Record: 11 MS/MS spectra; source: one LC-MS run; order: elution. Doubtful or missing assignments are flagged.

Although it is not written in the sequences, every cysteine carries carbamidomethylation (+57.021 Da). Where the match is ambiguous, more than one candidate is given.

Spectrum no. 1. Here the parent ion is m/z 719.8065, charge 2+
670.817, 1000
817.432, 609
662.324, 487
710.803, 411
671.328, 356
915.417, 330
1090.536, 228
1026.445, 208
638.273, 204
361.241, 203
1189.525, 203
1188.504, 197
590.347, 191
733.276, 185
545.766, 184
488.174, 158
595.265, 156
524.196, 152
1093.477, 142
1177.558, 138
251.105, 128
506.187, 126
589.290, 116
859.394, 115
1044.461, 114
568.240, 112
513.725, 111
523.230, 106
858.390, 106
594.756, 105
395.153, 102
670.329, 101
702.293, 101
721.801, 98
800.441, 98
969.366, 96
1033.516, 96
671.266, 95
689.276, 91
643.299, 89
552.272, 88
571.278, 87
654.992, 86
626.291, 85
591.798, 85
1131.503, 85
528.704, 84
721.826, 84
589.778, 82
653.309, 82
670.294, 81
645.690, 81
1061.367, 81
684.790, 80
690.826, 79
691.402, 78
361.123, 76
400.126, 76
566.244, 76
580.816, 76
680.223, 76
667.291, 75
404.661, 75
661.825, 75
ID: YSGSEGS(+79.97)TQTLTK (fairly high, 90%); else YSGSEGST(+79.97)QTLTK (very low, 5%)
Annotation (first sequence):
- parent-H3PO4++, 670.817
- y8-H3PO4+, 817.432
- parent-H2O++, 710.803
- y8+, 915.417
- y11-H3PO4+, 1090.536
- y9-H2O+, 1026.445
- y12++, 638.273
- y3+, 361.241
- y11+, 1188.504
- y5+, 590.347
- y11-H3PO4++, 545.766
- b5+, 524.196
- b11-H3PO4+, 1093.477
- y12-H3PO4+, 1177.558
- b2+, 251.105
- b5-H2O+, 506.187
- y12-H3PO4++, 589.290
- y7+ M+1, 859.394
- y9+, 1044.461
- y9-H2O++, 513.725
- y7+, 858.390
- y11++, 594.756
- b4+, 395.153
- y10-H3PO4+, 1033.516
- y6+, 691.402
- y10++, 566.244

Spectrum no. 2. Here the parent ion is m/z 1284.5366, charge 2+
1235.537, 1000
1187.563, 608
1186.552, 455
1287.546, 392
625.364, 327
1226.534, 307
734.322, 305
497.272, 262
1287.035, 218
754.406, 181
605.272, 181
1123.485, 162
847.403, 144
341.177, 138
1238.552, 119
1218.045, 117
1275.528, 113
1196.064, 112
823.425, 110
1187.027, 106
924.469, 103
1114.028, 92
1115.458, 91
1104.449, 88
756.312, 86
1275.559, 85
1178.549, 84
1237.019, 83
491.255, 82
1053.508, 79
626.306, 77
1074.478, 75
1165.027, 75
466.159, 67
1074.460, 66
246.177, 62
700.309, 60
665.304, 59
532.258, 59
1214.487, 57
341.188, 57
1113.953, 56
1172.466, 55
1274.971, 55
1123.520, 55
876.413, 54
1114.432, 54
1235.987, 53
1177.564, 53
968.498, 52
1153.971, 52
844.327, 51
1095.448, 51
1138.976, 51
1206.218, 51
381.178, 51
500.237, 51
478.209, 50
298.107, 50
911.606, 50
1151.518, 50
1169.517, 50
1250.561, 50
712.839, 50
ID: KPDGVKES(+79.97)TES(+79.97)SNTTIEDEDVK (low, 50%); else KPDGVKEST(+79.97)ES(+79.97)SNTTIEDEDVK (very low, 15%); else KPDGVKES(+79.97)TESS(+79.97)NTTIEDEDVK (very low, 10%)
Annotation (first sequence):
- parent-H3PO4++, 1235.537
- b6+, 625.364
- y6+, 734.322
- b5+, 497.272
- b7+, 754.406
- y5+, 605.272
- y7+, 847.403
- b3+, 341.177
- parent-H2O++, 1275.528
- b8-H3PO4+, 823.425
- b9-H3PO4+, 924.469
- b19++, 1104.449
- b10-H3PO4+, 1053.508
- y2+, 246.177
- y19++, 1114.432
- b19-H2O++, 1095.448
- b4-NH3+, 381.178
- b10+, 1151.518
- y11+, 1250.561

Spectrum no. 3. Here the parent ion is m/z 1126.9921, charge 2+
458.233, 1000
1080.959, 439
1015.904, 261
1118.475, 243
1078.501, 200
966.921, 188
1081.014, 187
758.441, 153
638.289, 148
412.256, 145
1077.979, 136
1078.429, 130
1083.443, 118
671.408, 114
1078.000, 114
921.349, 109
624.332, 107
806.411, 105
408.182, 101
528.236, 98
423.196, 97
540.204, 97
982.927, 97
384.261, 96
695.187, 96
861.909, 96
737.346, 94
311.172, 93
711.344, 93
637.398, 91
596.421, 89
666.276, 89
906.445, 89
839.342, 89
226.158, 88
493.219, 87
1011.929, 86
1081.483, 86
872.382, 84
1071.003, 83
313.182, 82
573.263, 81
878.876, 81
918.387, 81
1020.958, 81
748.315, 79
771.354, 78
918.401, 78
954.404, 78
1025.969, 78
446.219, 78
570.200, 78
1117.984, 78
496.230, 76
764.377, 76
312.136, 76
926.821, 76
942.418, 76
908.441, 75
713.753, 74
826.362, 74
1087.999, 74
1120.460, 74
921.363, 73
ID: KPSVPDSASPADDS(+79.97)FVDPGER (low, 50%); else KPSVPDSAS(+79.97)PADDSFVDPGER (very low, 25%); else KPSVPDS(+79.97)ASPADDSFVDPGER (very low, 15%)
Annotation (first sequence):
- y4+, 458.233
- parent-NH3++, 1118.475
- parent-H3PO4++ M+1, 1078.501
- b4+, 412.256
- parent-H3PO4++, 1078.000
- b6+, 624.332
- a4+, 384.261
- b2+, 226.158
- y17-H3PO4++, 872.382
- b3+, 313.182
- y5+, 573.263
- parent-H2O++, 1117.984
- y17++, 921.363

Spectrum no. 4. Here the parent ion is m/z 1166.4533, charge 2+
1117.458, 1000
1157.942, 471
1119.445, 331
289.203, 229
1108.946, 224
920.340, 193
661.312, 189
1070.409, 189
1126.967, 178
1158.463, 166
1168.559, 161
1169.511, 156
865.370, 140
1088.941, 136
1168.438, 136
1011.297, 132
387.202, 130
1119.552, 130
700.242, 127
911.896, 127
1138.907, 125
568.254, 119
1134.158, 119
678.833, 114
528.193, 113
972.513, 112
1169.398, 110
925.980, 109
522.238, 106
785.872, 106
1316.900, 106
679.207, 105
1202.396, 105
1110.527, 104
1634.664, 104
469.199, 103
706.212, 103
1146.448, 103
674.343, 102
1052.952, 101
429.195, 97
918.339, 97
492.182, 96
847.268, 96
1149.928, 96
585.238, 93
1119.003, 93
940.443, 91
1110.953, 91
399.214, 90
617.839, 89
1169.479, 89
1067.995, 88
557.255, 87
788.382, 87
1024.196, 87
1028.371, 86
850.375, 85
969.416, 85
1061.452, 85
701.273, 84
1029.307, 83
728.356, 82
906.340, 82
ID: FRGS(+79.97)GDTSNFDDYEEEDIR (low, 55%)
Annotation:
- parent-H3PO4++, 1117.458
- parent-NH3++, 1157.942
- y5+, 661.312
- b18-H2O++, 1070.409
- b6+, 700.242
- b4+, 528.193

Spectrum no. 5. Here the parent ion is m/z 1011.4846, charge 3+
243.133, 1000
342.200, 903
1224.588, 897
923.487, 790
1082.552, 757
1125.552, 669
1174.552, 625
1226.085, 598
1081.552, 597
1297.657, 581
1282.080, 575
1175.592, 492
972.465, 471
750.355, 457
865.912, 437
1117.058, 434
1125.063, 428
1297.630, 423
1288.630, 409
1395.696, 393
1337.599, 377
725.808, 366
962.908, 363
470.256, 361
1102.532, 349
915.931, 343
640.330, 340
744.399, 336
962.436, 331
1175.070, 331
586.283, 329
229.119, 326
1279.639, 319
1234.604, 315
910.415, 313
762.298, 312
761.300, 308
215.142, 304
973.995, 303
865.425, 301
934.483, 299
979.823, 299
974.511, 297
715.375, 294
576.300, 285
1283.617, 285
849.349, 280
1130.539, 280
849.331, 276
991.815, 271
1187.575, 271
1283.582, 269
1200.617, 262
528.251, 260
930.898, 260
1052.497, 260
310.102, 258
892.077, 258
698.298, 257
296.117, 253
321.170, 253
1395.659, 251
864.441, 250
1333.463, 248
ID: IEVQDTSGGTTALRPSASTQALSSSVS(+79.97)SSK (very low, 35%); else IEVQDTSGGTTALRPSASTQALSSS(+79.97)VSSSK (very low, 30%); else IEVQDTSGGTTALRPSASTQALSSSVSS(+79.97)SK (very low, 10%); else IEVQDTSGGTTALRPSASTQALSS(+79.97)SVSSSK (very low, 5%)
Annotation (first sequence):
- b2+, 243.133
- b3+, 342.200
- y25++, 1224.588
- y19-H3PO4++, 923.487
- y23-H3PO4++, 1081.552
- y26++, 1282.080
- y25-H3PO4++, 1175.592
- y19++, 972.465
- y8-H3PO4+, 750.355
- y24-H3PO4++, 1125.063
- y27-NH3++, 1337.599
- b4+, 470.256
- y7+, 761.300
- a2+, 215.142
- y20-H3PO4++, 973.995
- y10-H3PO4+, 934.483
- b14++, 715.375
- y6-H3PO4+, 576.300
- y23++, 1130.539
- y3+, 321.170
- y28++, 1395.659

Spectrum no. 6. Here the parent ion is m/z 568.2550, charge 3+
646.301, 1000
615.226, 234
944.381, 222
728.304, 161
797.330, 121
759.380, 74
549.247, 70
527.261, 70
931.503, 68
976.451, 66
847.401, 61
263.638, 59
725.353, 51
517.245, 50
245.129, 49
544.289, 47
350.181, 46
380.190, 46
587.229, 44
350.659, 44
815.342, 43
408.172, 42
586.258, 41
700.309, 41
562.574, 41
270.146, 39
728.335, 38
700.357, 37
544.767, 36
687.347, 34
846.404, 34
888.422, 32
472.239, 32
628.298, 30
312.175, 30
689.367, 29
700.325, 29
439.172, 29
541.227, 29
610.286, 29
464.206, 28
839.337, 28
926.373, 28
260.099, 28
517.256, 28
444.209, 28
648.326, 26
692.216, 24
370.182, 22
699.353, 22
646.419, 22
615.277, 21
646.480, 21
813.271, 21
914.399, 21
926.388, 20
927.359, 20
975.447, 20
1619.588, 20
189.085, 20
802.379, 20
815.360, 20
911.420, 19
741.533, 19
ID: RSS(+79.97)GFISELPSEEGK (low, 55%); else RS(+79.97)SGFISELPSEEGK (low, 45%)
Annotation (first sequence):
- y6+, 646.301
- b5+, 615.226
- b8+, 944.381
- b6+, 728.304
- b7-H2O+, 797.330
- y7+, 759.380
- y5+, 549.247
- b5-H3PO4+, 517.245
- y7++, 380.190
- a5+, 587.229
- b7+, 815.342
- b7++, 408.172
- a6+, 700.309
- parent-NH3+++, 562.574
- y10++, 544.767
- b8-H3PO4+, 846.404
- y8+, 888.422
- y6-H2O+, 628.298
- b8-H2O+, 926.373
- y4-H2O+, 444.209
- b4-H3PO4+, 370.182
- b8-NH3+, 927.359
- y9+, 975.447

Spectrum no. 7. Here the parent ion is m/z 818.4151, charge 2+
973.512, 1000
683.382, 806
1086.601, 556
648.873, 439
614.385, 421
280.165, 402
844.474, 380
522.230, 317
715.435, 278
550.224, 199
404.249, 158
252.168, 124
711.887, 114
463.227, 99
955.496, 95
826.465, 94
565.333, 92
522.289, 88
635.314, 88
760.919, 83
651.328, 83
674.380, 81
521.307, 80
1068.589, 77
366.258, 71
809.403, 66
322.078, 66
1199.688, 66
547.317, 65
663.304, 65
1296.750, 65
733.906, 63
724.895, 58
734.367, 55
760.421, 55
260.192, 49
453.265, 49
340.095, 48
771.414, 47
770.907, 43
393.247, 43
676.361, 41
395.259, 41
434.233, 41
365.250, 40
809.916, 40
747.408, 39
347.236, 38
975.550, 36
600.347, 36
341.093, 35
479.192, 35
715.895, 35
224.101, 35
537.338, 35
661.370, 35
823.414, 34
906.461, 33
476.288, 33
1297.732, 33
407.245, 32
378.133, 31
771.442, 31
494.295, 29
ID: ATS(+79.97)PLIEETPIGSIK (high, 98%)
Annotation:
- y9+, 973.512
- y13-H3PO4++, 683.382
- y10+, 1086.601
- y12++, 648.873
- y6+, 614.385
- y8+, 844.474
- a5+, 522.230
- y7+, 715.435
- b5+, 550.224
- y4+, 404.249
- y9-H2O+, 955.496
- y8-H2O+, 826.465
- b6-H3PO4+, 565.333
- a6+, 635.314
- y10-H2O+, 1068.589
- parent-H2O++, 809.403
- b3-H2O+, 322.078
- y11+, 1199.688
- b6+, 663.304
- y12+, 1296.750
- y14-H3PO4++, 733.906
- y2+, 260.192
- b3+, 340.095
- y11++, 600.347
- int. TS(+79.97)PL, 479.192
- b8-H3PO4+, 823.414

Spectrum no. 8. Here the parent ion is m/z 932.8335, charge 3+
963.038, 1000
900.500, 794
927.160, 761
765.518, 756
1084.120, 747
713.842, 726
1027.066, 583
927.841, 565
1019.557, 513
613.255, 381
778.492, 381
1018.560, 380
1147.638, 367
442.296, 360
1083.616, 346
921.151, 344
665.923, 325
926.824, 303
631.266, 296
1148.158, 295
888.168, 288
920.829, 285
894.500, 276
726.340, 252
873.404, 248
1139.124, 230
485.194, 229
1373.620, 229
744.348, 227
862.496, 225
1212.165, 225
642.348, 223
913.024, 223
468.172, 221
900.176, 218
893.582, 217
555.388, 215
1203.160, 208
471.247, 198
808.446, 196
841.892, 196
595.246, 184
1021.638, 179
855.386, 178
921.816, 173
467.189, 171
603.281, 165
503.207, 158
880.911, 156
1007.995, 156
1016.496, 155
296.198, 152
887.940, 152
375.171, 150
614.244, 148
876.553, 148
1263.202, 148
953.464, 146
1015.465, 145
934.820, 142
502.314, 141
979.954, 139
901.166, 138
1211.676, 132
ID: EGSTQQLQTTS(+79.97)PKPLVQQPILPVVK (medium, 75%); else EGSTQQLQT(+79.97)TSPKPLVQQPILPVVK (very low, 10%); else EGSTQQLQTT(+79.97)SPKPLVQQPILPVVK (very low, 10%)
Annotation (first sequence):
- y17++, 963.038
- parent-NH3+++, 927.160
- y7+, 765.518
- y19++ M+1, 1084.120
- y18++, 1027.066
- b6-H2O+, 613.255
- y14++, 778.492
- y18-NH3++, 1018.560
- y20++, 1147.638
- y4+, 442.296
- y19++, 1083.616
- y12++, 665.923
- parent-H2O+++, 926.824
- b6+, 631.266
- b7-H2O+, 726.340
- y20-NH3++, 1139.124
- b5-H2O+, 485.194
- b7+, 744.348
- parent-H3PO4+++, 900.176
- y8+, 893.582
- y5+, 555.388
- y21-NH3++, 1203.160
- y9+, 1021.638
- b8-NH3+, 855.386
- b5+, 503.207
- b18-NH3++, 1007.995
- b18++, 1016.496
- b6-NH3+, 614.244
- y8-NH3+, 876.553
- y21++, 1211.676

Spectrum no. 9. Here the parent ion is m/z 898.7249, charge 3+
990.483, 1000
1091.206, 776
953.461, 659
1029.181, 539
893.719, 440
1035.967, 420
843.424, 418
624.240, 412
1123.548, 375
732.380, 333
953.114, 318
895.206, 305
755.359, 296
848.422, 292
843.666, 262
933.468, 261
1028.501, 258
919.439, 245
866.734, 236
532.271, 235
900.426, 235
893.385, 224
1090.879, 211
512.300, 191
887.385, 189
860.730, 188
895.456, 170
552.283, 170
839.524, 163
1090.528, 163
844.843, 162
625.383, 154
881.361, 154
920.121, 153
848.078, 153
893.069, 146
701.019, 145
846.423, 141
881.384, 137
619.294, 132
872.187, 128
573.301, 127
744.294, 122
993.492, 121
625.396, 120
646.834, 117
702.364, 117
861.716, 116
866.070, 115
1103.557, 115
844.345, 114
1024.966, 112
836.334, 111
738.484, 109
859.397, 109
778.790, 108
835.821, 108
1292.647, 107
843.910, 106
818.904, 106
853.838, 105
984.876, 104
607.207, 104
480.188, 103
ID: QKS(+79.97)AEPS(+79.97)PTVMSTSLGSNLSELDR (low, 40%); else QKS(+79.97)AEPSPTVMS(+79.97)TSLGSNLSELDR (very low, 25%); else QKS(+79.97)AEPSPT(+79.97)VMSTSLGSNLSELDR (very low, 10%); else QKS(+79.97)AEPSPTVMSTS(+79.97)LGSNLSELDR (very low, 5%)
Annotation (first sequence):
- y9+, 990.483
- y19++, 1035.967
- b5+, 624.240
- y6+, 732.380
- y14++, 755.359
- y8+, 933.468
- y4+, 532.271
- y10++, 552.283
- b15-NH3++ M+1, 844.843
- b16++, 881.361
- parent-NH3+++, 893.069
- y7+, 846.423
- y5+, 619.294
- b13-NH3++, 744.294
- parent-H3PO4+++, 866.070
- y10+, 1103.557
- b15-NH3++, 844.345
- b5-NH3+, 607.207

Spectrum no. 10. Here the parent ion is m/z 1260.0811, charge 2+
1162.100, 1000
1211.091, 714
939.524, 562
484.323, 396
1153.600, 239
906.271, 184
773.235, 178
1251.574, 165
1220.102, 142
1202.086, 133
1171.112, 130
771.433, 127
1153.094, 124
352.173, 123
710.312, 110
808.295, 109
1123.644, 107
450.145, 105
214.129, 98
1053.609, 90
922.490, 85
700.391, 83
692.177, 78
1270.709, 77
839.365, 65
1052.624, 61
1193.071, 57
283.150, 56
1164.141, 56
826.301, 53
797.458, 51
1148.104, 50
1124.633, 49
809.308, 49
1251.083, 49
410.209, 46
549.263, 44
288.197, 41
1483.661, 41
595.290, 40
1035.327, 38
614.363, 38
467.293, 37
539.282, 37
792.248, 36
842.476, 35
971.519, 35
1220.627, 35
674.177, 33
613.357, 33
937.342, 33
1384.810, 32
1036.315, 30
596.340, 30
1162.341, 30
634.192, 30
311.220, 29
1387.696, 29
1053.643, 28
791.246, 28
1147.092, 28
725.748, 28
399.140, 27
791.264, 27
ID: RGS(+79.97)S(+79.97)GSVDETLFALPAASEPVIR (fairly high, 90%); else RGS(+79.97)SGS(+79.97)VDETLFALPAASEPVIR (very low, 5%)
Annotation (first sequence):
- parent-H3PO4++, 1211.091
- y9+, 939.524
- y4+, 484.323
- b8+, 906.271
- b7-H2O+, 773.235
- parent-NH3++, 1251.574
- y7+, 771.433
- b8-H3PO4+, 808.295
- y11+, 1123.644
- b4-H3PO4+, 450.145
- b2+, 214.129
- y9-NH3+, 922.490
- y6+, 700.391
- b6+, 692.177
- y12+, 1270.709
- b3-H3PO4+, 283.150
- parent-H2O++, 1251.083
- y4-NH3+, 467.293
- y8+, 842.476
- b9-H3PO4+, 937.342
- y5-NH3+, 596.340
- b7+, 791.246

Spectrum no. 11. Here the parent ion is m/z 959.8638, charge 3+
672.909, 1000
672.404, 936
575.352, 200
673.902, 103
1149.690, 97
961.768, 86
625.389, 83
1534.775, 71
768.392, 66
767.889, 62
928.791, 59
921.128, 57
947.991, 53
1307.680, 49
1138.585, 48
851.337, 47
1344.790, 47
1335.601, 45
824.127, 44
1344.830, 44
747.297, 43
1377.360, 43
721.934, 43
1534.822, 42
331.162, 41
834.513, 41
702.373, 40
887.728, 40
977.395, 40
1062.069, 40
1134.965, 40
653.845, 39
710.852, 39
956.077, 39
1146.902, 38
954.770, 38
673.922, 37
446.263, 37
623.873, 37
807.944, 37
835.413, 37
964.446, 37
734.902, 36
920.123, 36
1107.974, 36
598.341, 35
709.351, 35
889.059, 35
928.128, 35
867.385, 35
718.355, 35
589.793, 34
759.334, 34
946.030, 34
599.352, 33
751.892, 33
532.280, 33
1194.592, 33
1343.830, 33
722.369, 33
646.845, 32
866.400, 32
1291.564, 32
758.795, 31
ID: DIPAPS(+79.97)PPLPLLSGVPPPPPLPPPPPIK (low, 50%); else DIPAPSPPLPLLS(+79.97)GVPPPPPLPPPPPIK (very low, 10%)
Annotation (first sequence):
- y13++ M+1, 672.909
- y13++, 672.404
- y11++, 575.352
- y11+, 1149.690
- b15+, 1534.775
- y14++, 721.934
- y12++, 623.873
- int. PPPPPL, 599.352

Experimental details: The material is from Homo sapiens. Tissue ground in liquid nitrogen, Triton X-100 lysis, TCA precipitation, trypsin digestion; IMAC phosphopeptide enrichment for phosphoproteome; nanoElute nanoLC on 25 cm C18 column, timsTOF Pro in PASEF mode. Peptides were generated by digestion with trypsin.